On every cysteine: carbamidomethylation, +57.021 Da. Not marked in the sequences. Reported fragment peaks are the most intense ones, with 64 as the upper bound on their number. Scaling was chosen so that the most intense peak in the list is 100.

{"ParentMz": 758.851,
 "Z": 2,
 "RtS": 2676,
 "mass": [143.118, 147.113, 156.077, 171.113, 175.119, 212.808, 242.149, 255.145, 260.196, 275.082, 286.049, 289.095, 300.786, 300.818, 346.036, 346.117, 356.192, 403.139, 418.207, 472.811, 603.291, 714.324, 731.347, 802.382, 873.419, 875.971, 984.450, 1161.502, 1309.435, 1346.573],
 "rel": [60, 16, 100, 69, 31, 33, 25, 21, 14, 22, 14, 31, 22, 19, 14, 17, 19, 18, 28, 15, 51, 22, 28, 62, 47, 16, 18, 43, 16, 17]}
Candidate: AVANCQAAQGQYVH, very high
Modified residues: only the fixed ones
Elemental formula: C63H97N21O21S
Calculated mass: 1515.6889 Da
Intensity explained: 75%
Backbone bonds with an ion: 10 of 13
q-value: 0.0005
From protein: Fructose-bisphosphate aldolase B (Aldob, P00884)
Measured neutral mass: 1515.687 Da
Order taken from the database: A1-V2, C5-Q6, G10-Q11
Marked peaks: 143.118 [a2], 156.077 [y1], 171.113 [b2], 242.149 [b3], 255.145 [y2], 275.082 [internal-NC], 289.095 [internal-CQ], 346.117 [internal-ANC], 356.192 [b4], 403.139 [internal-NCQ], 418.207 [y3], 603.291 [y5], 714.324 [y6-NH3], 731.347 [y6], 802.382 [y7], 873.419 [y8], 984.450 [y9-NH3], 1161.502 [y10]

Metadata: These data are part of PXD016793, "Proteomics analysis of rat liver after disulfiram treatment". Derived from Rattus norvegicus. Recorded for this sample: strain: Sprague-Dawley; material: liver; treatment: disulfiram; dose: 100 mg/kg body weight; medium: standard diet; time: 12 weeks. The protease used was trypsin. Measured on Q Exactive (HCD).